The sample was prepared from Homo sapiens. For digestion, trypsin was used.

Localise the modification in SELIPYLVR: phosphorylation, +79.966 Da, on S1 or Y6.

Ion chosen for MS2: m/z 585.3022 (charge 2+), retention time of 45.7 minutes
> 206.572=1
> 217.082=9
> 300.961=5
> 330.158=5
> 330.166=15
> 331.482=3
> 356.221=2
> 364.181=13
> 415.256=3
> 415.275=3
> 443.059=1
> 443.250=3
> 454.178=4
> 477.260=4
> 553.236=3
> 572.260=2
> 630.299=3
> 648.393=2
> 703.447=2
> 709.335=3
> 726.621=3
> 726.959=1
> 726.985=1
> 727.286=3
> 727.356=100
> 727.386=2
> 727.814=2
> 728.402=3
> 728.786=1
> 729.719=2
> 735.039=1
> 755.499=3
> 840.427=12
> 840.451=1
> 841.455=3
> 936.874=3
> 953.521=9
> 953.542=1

The location is Y6: SELIPY(ph)LVR. ion(s): b3 at 330.166, y5(2+) at 364.181 and y5 at 727.356 | fits: Y6 | does not fit: S1.

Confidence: 0.99
Assignments: y4 at 630.299; y5 at 727.356; y5(2+) at 364.181; y6 at 840.427; y7 at 953.521; y7(2+) at 477.260; b2 at 217.082; b3 at 330.166; b4 at 443.250; a4 at 415.256; int. ELI at 356.221